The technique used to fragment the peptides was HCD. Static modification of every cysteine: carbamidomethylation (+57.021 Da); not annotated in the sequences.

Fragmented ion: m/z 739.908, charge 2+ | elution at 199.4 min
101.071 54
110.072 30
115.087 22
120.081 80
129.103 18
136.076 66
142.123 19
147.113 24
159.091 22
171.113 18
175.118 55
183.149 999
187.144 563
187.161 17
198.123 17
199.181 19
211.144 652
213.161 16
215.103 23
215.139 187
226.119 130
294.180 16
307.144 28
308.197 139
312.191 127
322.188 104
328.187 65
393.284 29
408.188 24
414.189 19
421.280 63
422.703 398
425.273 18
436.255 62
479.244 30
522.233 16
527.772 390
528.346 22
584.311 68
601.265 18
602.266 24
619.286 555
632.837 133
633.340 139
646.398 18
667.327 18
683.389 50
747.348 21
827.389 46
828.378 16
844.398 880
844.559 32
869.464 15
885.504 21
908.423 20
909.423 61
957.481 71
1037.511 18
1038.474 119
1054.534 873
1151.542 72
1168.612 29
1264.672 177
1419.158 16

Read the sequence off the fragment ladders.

A precursor at m/z 739.908 with charge 2+ means a neutral mass of 1477.801 Da.

y-ion ladder, read starting at the C-terminus, from H2O plus a proton (19.018):
y1 147.113: +128.095 = K
y2 307.144: +160.031 = C(+57.02)
y3 408.188: +101.044 = T
y4 522.233: +114.045 = N
y5 619.286: +97.053 = P
y6 747.348: +128.062 = Q
y7 844.398: +97.050 = P
y8 957.481: +113.083 = L/I
y9 1054.534: +97.053 = P
y11 1264.672: +210.138 = a gap consistent with L/I + P
From the last y ion up to MH+: 214.14 = a gap consistent with L/I + T

b ladder as read from the N-terminus, with a proton (1.007) as the base:
b2 215.139: +214.132 = a gap consistent with L/I + T
b3 312.191: +97.052 = P
b4 425.273: +113.082 = L/I

That gives [214.132]PLPLPQPNTCK; these steps do not settle the rest. L is written for L/I.

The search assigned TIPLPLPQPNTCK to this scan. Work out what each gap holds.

214.132 Da is TI, whose residues add up to 214.132.
The whole peptide comes to 1477.796 Da, against 1477.801 measured.

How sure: high, 99%
Assigned peaks:
* 101.07 = imm. Q
* 129.10 = y1-H2O
* 147.11 = y1
* 183.15 = int IP-CO
* 187.14 = a2
* 198.12 = int PQ-CO
* 211.14 = int IP
* 215.14 = b2
* 226.12 = int PQ
* 294.18 = b3-H2O
* 307.14 = y2
* 308.20 = int PLP
* 312.19 = b3
* 408.19 = y3
* 414.19 = y7-NH3^2
* 421.28 = int IPLP
* 422.70 = y7^2
* 425.27 = b4
* 436.26 = int PLPQ
* 479.24 = y8^2
* 522.23 = y4
* 527.77 = y9^2
* 584.31 = y10^2
* 619.29 = y5
* 632.84 = y11^2
* 633.34 = y11^2 M+1
* 747.35 = y6
* 844.40 = y7
* 957.48 = y8
* 1037.51 = y9-NH3
* 1054.53 = y9
* 1264.67 = y11